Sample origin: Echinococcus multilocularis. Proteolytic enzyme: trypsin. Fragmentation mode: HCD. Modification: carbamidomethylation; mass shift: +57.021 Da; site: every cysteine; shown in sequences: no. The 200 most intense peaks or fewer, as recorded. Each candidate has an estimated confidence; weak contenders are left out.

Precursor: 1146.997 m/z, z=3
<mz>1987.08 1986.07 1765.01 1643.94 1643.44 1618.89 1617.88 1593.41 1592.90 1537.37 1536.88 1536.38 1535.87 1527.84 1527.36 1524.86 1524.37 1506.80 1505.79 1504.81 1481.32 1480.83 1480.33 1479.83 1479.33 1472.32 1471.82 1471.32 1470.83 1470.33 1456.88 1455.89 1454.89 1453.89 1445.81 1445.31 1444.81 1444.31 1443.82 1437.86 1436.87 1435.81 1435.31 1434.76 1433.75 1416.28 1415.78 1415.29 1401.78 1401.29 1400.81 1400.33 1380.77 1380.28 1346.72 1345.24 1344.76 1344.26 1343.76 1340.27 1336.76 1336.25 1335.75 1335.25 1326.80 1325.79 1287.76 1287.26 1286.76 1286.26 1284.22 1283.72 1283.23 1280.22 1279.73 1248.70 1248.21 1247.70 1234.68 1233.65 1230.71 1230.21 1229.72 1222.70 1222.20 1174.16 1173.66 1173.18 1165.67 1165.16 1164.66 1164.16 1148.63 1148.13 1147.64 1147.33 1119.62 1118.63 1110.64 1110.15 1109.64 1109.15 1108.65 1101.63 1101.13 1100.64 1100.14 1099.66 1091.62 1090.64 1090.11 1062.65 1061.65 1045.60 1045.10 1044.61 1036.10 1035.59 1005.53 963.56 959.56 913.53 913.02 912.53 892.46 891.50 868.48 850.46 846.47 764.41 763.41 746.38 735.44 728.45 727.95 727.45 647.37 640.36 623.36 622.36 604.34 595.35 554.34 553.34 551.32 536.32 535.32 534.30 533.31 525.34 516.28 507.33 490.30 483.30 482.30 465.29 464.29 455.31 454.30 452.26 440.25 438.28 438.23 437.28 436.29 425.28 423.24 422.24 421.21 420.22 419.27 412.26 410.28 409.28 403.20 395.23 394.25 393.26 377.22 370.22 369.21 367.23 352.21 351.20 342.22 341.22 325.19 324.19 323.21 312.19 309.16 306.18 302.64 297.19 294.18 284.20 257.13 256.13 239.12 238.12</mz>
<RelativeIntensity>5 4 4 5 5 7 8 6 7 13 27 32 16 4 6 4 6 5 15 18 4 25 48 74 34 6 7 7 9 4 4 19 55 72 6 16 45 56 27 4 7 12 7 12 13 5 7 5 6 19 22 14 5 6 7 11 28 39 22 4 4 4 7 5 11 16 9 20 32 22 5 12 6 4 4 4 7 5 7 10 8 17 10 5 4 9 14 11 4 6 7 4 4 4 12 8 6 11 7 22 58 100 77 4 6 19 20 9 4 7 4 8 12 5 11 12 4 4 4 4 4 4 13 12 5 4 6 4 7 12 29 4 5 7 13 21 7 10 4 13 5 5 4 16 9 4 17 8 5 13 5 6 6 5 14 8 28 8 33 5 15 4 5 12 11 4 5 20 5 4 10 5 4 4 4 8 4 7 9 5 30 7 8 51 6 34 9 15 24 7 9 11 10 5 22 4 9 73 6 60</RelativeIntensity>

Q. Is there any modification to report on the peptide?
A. No, none.

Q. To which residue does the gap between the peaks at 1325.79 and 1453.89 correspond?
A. The gap is 128.10, which matches lysine (K), residue mass 128.09.

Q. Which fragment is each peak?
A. 1109.15 y19^2 isotope, 1108.65 y19^2, 1479.83 y26^2 isotope, 256.13 b3, 1453.89 y12, 238.12 b3-18, 1109.64 y19^2 2nd isotope, 1444.31 y25^2 isotope, 1454.89 y12 isotope, 351.20 b4-18, 1480.33 y26^2 2nd isotope, 1444.81 y25^2 2nd isotope, 1344.26 y23^2 isotope, 341.22 a4, 1479.33 y26^2, 454.30 a5, 1286.76 y22^2 isotope, 1536.38 y27^2 isotope, 369.21 b4, 464.29 b5-18, 1344.76 y23^2 2nd isotope, 1443.82 y25^2, 1536.88 y27^2 2nd isotope, 1480.83 y26^2 3rd isotope, 1286.26 y22^2, 1343.76 y23^2, 294.18 y2, 1110.15 y19^2 3rd isotope, 727.45 y12^2, 1100.14 y19-17^2, 1287.26 y22^2 2nd isotope, 1100.64 y19-17^2 isotope, 1455.89 y12 2nd isotope, 535.32 b6-18, 1230.21 y21^2 isotope, 553.34 b6, 1535.87 y27^2, 1445.31 y25^2 3rd isotope, 1325.79 y11, 440.25 int(PVDK), 482.30 b5, 1400.33 y24^2, 622.36 b7-18, 525.34 a6, 727.95 y12^2 isotope, 1537.37 y27^2 3rd isotope, 1435.81 y25-17^2 isotope, 1326.80 y11 isotope, 1173.18 y20^2, 1229.72 y21^2, 640.36 b7, 1470.83 y26-17^2, 1287.76 y22^2 3rd isotope, 1099.66 y19-18^2, 257.13 b3 isotope, 455.31 a5 isotope, 1230.71 y21^2 2nd isotope, 352.21 b4-18 isotope, 465.29 b5-18 isotope, 1471.82 y26-17^2 2nd isotope, 1435.31 y25-17^2, 1335.75 y23-17^2 isotope, 1164.66 y20-17^2, 393.26 y3, 728.45 y12^2 2nd isotope, 846.47 y7, 312.19 int(PTL), 1436.87 y12-17, 1471.32 y26-17^2 isotope, 1527.36 y27-17^2, 342.22 a4 isotope, 1165.16 y20-17^2 isotope, 239.12 b3-18 isotope, 868.48 b9, 1101.13 y19-17^2 2nd isotope, 1472.32 y26-17^2 3rd isotope, 735.44 b8-18, 1987.08 b19 isotope, 452.26 int(PPTR), 370.22 b4 isotope, 1335.25 y23-17^2, 536.32 b6-18 isotope, 425.28 int(PTLL), 959.56 y8, 1336.25 y23-17^2 2nd isotope, 1470.33 y26-18^2, 1336.76 y23-17^2 3rd isotope, 1164.16 y20-18^2, 623.36 b7-18 isotope, 963.56 b10-18, 1165.67 y20-17^2 2nd isotope, 850.46 b9-18, 554.34 b6 isotope, 1986.07 b19, 1101.63 y19-17^2 3rd isotope

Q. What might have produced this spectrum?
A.
1) GPTLLASIDLIEPPTRPVDKPLRLPLQDVFK (0.99)

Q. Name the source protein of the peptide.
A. Elongation factor 1-alpha (EmuJ_000982200, A0A068YIV7), residues 238 to 268 (shared; other genes: 1).

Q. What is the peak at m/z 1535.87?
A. m/z 1535.87 is labelled y27^2, which refers to the last 27 residues (LASIDLIEPPTRPVDKPLRLPLQDVFK), charge 2+.